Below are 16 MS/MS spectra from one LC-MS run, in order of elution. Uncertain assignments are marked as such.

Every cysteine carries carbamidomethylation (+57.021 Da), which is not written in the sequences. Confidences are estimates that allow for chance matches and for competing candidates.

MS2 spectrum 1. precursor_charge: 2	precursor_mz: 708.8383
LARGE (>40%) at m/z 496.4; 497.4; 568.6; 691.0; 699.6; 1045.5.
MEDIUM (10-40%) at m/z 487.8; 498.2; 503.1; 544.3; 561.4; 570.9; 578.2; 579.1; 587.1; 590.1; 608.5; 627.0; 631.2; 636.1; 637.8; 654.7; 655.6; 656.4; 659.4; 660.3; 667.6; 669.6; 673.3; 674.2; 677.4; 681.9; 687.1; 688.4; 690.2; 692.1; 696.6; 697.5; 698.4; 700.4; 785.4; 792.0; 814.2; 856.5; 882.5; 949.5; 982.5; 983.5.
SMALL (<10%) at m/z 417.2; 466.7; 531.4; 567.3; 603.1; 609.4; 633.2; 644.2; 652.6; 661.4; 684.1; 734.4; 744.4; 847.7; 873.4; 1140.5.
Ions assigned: y(4) at 503.1 | y(5) at 631.2 | y(6) at 744.4 | y(7) at 873.4 | y(9) at 1045.5 | y(12)^2 at 637.8 | b(7) at 544.3 | b(8) at 673.3 | prec-18^2 at 699.6
Suggested sequence: AAGDGGDELQNTLR
Confidence in the match: highly likely
Formula: C56H93N19O24
Precursor mass error: -1.4 ppm
Neutral mass: 1415.662 Da

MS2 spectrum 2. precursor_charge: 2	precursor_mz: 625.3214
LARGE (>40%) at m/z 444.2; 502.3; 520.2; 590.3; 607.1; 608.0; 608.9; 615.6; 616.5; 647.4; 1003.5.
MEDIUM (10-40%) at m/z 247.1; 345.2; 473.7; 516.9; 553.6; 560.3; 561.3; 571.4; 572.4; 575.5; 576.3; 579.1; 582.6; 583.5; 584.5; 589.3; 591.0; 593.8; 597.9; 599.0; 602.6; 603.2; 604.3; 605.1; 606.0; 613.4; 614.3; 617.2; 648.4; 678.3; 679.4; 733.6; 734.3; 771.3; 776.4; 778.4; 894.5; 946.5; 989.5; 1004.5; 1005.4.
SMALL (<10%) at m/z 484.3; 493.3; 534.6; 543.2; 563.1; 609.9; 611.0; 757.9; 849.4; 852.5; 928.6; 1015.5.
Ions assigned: y(3) at 345.2 | y(5) at 560.3 | y(6) at 647.4 | y(7) at 778.4 | y(8) at 849.4 | y(9) at 946.5 | y(10) at 1003.5 | y(10)^2 at 502.3 | y(11)^2 at 576.3 | b(2) at 247.1 | b(6) at 603.2 | a(5) at 444.2 | prec-18^2 at 616.5 | y(6) isotope at 648.4
Suggested sequence: VFGPAMSTNVAR
Confidence in the match: almost certain
Formula: C54H88N16O16S
Precursor mass error: -0.2 ppm
Neutral mass: 1248.628 Da

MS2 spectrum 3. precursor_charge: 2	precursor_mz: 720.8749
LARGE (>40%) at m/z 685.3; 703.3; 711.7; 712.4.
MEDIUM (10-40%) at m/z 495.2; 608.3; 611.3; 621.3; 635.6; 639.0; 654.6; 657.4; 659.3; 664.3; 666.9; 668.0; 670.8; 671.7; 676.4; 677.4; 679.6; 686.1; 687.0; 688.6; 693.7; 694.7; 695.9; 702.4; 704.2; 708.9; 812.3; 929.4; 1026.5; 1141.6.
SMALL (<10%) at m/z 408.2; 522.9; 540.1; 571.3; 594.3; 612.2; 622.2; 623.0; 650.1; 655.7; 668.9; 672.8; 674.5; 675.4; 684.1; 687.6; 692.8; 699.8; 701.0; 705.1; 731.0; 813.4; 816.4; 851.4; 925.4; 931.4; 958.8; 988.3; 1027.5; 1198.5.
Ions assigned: y(7) at 703.3 | y(8) at 816.4 | y(9) at 929.4 | y(10)^2 at 522.9 | y(11) at 1141.6 | y(11)^2 at 571.3 | b(5)-17 at 495.2 | b(6)-17 at 608.3 | prec-18^2 at 711.7 | y(7) isotope at 704.2
Suggested sequence: QGNPDLIGTGALER
Confidence in the match: about even
Neutral mass: 1439.735 Da

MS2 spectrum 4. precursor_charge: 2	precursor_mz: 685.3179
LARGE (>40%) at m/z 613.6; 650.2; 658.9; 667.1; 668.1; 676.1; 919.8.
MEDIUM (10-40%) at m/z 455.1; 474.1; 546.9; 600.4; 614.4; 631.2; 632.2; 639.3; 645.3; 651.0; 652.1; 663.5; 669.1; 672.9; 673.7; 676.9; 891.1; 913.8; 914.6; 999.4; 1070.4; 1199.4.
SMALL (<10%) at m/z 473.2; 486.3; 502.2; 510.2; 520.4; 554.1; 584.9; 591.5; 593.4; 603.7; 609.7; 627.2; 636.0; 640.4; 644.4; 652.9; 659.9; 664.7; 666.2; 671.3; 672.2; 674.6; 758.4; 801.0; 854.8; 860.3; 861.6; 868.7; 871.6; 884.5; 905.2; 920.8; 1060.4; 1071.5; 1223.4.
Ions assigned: y(4) at 510.2 | y(5) at 639.3 | y(7) at 884.5 | y(8) at 999.4 | y(9) at 1070.4 | y(10) at 1199.4 | b(5) at 486.3 | b(8) at 860.3 | b(10) at 1060.4 | b(11) at 1223.4 | b(6) or y(10)^2 at 600.4 | prec-18^2 at 676.1 | y(9) isotope at 1071.5
Suggested sequence: GIEADNMESLYK
Confidence in the match: highly likely
Formula: C58H92N14O22S
Precursor mass error: -1.4 ppm
Neutral mass: 1368.621 Da

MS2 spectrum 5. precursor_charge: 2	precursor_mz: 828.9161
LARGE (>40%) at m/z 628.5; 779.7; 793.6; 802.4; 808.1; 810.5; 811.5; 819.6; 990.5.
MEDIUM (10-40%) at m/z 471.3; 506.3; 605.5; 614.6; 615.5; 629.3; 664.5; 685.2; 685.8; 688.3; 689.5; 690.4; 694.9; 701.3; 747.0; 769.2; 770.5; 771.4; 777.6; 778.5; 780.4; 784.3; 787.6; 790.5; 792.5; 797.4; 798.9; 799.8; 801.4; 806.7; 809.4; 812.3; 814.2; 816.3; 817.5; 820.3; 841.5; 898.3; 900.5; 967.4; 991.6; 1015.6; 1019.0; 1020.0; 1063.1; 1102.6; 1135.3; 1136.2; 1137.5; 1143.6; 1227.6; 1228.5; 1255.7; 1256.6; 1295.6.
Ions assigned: y(7) at 690.4 | y(8) at 819.6 | y(10) at 990.5 | y(11) at 1137.5 | b(9) at 967.4 | b(13) at 1295.6 | prec-18^2 at 820.3 | y(10) isotope at 991.6
Suggested sequence: STAFLFGNEGTGLSQK
Confidence in the match: about even
Neutral mass: 1655.818 Da

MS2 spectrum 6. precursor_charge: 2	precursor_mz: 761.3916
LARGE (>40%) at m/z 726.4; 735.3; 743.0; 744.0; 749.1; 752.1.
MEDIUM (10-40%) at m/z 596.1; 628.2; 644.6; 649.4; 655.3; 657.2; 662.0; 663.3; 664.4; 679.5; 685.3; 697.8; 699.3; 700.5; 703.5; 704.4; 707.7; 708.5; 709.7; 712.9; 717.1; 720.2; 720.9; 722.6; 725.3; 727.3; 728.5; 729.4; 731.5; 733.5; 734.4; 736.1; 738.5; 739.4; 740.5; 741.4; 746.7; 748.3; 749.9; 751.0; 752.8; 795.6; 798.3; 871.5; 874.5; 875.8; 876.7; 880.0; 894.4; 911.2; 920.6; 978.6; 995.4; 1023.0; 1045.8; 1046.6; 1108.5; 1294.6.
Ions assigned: y(7) at 894.4 | y(8) at 995.4 | y(9) at 1108.5 | y(11) at 1294.6 | b(6) at 628.2 | prec-18^2 at 752.1
Suggested sequence: NISVLTEEFNEVK
Confidence in the match: less likely
Neutral mass: 1520.769 Da

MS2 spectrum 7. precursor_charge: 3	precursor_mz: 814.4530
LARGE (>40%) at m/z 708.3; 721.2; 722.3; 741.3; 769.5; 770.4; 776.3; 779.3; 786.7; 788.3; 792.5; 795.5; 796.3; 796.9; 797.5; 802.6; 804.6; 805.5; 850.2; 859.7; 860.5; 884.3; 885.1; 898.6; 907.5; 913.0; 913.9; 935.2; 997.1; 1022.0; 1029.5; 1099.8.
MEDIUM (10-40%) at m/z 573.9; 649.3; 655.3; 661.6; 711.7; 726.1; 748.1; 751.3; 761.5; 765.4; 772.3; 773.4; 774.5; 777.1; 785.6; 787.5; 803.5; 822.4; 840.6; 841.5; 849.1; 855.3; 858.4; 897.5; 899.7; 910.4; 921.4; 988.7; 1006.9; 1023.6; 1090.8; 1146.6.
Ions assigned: y(7) at 921.4 | y(9) at 1146.6 | b(15)^2 at 804.6 | b(18)^2 at 1006.9 | b(19)^2 at 1099.8 | b(19)-18^2 at 1090.8
Suggested sequence: ELKPLLLSVQSSPQSYQIWPK
Confidence in the match: less likely
Neutral mass: 2440.337 Da

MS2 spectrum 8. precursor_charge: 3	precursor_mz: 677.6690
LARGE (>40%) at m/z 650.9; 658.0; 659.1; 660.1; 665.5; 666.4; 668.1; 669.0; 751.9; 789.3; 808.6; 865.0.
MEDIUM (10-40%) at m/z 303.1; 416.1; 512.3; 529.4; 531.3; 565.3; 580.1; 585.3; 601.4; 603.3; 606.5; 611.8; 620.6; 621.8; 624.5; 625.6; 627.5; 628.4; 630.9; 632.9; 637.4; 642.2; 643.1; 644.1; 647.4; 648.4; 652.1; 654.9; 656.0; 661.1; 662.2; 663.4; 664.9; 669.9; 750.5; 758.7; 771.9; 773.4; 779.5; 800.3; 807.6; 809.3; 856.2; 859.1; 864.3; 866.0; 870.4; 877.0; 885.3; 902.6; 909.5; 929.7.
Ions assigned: y(2) at 303.1 | y(3) at 416.1 | y(5) at 658.0 | y(6) at 789.3 | y(7) at 902.6 | y(13)^2 at 758.7 | y(15)^2 at 859.1 | y(17)^2 at 929.7 | b(9) at 856.2 | b(12)^2 at 565.3 | b(13)^2 at 621.8 | b(15)^2 at 751.9 | b(16)^2 at 808.6 | b(17)^2 at 865.0
Suggested sequence: TAAASNPDQMAALMEILQR
Confidence in the match: almost certain
Formula: C84H143N25O29S2
Precursor mass error: -3.6 ppm
Neutral mass: 2029.985 Da

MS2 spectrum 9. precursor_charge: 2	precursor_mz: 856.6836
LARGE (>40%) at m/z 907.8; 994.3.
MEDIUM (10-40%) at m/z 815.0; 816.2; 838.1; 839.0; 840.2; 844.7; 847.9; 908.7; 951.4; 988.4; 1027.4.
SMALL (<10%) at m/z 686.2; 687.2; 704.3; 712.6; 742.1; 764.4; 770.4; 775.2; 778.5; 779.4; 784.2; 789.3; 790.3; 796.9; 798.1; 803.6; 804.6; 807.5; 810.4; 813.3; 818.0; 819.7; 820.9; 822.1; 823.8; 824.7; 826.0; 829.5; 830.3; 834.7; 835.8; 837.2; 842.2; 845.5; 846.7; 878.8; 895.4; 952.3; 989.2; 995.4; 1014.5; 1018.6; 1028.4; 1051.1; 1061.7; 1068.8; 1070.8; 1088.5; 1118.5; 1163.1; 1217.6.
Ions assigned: none made
Suggested sequence: unassigned
Neutral mass: 1711.353 Da

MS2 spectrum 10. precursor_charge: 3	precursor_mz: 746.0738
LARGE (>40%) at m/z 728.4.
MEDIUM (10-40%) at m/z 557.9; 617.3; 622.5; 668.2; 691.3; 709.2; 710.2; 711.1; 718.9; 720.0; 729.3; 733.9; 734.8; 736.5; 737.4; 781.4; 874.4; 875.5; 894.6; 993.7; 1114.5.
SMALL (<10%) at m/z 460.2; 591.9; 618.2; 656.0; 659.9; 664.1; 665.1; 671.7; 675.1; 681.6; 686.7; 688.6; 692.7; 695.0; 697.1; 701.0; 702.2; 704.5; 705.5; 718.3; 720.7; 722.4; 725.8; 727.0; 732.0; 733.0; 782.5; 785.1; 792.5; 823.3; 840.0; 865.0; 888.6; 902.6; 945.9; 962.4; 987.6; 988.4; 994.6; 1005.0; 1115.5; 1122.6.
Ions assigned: y(10) at 1114.5 | y(10)^2 at 557.9 | y(11)^2 at 622.5 | y(13)^2 at 728.4 | y(14)^2 at 785.1 | y(17)^2 at 962.4 | b(6) at 668.2 | b(8) at 894.6 | b(9) at 993.7 | b(10) at 1122.6 | b(16)^2 at 874.4 | b(7) or b(14)^2 at 781.4 | b(9) isotope at 994.6 | y(10) isotope at 1115.5
Suggested sequence: ALQELLILVEPIDNANDLDK
Confidence in the match: highly likely
Formula: C99H166N24O34
Precursor mass error: -0.1 ppm
Neutral mass: 2235.200 Da

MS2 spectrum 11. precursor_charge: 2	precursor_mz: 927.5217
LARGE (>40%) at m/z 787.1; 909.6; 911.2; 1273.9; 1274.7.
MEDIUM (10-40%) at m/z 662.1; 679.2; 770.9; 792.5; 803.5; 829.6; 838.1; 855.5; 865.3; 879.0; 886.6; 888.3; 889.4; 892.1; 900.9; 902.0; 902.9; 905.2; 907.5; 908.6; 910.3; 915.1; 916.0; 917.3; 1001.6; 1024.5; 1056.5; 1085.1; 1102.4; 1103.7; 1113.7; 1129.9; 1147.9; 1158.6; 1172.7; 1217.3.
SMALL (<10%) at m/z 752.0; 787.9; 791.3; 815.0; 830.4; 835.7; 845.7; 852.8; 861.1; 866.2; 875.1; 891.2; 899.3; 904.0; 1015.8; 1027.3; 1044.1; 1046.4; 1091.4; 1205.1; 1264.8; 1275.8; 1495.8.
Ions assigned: none made
Suggested sequence: no reliable match
Neutral mass: 1853.029 Da

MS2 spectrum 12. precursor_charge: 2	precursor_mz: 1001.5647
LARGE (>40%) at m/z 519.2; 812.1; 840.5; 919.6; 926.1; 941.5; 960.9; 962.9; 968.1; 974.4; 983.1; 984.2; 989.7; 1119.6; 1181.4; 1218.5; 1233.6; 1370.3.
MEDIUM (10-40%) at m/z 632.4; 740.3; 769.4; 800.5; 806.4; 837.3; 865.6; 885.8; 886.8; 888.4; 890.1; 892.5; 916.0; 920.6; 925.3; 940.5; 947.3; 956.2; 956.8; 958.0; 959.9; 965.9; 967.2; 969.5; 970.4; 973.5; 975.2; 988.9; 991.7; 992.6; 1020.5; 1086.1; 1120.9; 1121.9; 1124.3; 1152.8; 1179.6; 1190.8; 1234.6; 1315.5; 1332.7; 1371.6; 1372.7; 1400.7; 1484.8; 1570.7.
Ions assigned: y(8) at 806.4 | y(9) at 919.6 | y(12) at 1233.6 | y(13) at 1332.7 | y(16)^2 at 837.3 | b(8) at 769.4 | b(12)-17 at 1179.6 | prec-18^2 at 992.6 | y(9) isotope at 920.6 | y(12) isotope at 1234.6
Suggested sequence: IGGTVLEVTNVLAEAFAVAK
Confidence in the match: about even
Neutral mass: 2001.115 Da

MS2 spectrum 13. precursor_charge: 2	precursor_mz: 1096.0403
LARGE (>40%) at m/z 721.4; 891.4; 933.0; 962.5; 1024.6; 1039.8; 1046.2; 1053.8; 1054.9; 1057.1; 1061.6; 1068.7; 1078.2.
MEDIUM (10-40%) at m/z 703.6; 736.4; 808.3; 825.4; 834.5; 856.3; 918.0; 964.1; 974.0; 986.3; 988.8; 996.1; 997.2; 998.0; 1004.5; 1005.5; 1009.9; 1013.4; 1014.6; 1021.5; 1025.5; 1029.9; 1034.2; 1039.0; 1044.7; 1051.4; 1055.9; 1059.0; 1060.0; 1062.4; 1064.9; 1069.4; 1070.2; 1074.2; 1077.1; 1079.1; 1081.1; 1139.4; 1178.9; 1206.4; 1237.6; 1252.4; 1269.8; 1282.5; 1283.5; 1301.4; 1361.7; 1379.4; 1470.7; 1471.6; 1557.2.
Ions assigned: y(7) at 721.4 | y(8) at 834.5 | y(9) at 891.4 | y(10) at 962.5 | y(11) at 1061.6 | y(14) at 1361.7 | b(14) at 1470.7 | b(9)-18 at 1013.4 | b(12)-18 at 1282.5 | y(11) isotope at 1062.4 | b(14) isotope at 1471.6
Suggested sequence: DGQDDWINSVVAGLGTGALFR
Confidence in the match: highly likely
Formula: C96H147N27O32
Precursor mass error: -2.1 ppm
Neutral mass: 2190.066 Da

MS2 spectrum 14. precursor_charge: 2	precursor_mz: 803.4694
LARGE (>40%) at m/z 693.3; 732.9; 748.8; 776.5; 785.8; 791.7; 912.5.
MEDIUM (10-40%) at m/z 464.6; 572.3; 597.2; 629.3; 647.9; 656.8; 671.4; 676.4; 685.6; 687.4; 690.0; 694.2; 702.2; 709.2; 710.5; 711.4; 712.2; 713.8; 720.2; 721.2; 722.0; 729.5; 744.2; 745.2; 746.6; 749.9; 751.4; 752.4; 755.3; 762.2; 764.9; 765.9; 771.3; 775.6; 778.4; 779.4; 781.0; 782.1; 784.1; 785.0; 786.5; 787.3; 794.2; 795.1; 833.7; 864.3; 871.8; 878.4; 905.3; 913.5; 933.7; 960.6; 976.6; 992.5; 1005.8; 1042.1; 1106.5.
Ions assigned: y(5) at 693.3 | b(6) at 671.4 | b(9) at 912.5 | prec-18^2 at 794.2 | y(5) isotope at 694.2 | b(9) isotope at 913.5
Suggested sequence: AFEPILLAGRSRFK as its M+1 isotope
Confidence in the match: about even
Neutral mass: 1604.924 Da (M+1 peak)

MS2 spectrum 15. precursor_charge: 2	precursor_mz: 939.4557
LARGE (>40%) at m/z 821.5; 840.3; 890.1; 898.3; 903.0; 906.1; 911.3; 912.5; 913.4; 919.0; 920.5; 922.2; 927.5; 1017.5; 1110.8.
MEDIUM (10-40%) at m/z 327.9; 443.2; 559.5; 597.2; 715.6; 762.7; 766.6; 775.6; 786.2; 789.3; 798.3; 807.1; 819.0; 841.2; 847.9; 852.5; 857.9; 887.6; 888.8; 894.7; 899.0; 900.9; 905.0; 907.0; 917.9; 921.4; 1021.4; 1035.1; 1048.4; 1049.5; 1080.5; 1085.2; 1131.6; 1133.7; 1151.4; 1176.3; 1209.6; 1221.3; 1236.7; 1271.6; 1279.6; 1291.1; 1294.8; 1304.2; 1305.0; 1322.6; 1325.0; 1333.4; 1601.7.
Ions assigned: none made
Suggested sequence: no peptide assigned
Neutral mass: 1876.897 Da

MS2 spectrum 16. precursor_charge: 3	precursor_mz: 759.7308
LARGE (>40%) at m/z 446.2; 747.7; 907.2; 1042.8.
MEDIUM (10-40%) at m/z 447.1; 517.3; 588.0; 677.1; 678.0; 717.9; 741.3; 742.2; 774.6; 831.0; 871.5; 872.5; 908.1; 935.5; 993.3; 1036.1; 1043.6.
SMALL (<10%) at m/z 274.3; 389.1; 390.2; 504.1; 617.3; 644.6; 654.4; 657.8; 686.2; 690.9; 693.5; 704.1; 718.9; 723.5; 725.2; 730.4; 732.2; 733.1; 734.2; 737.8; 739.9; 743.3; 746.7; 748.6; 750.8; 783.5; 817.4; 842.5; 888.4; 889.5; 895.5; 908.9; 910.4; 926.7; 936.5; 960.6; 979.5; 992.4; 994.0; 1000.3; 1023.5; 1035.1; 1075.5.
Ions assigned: y(5) at 617.3 | y(6) at 730.4 | b(6) at 732.2 | b(9) at 1075.5 | b(10)^2 at 588.0 | b(11)^2 at 644.6 | b(12)^2 at 717.9 | b(13)^2 at 774.6 | b(14)^2 at 831.0 | b(15)^2 at 895.5 | b(17)^2 at 1023.5
Suggested sequence: M(ox)LDDQIETIVLFLLEQQGR
Confidence in the match: about even
Neutral mass: 2276.171 Da

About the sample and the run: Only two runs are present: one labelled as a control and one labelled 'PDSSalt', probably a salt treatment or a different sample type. The digest was prepared with trypsin. Peptide fragmentation: CID. Low-resolution MS/MS; allow 0.5 m/z on fragment masses.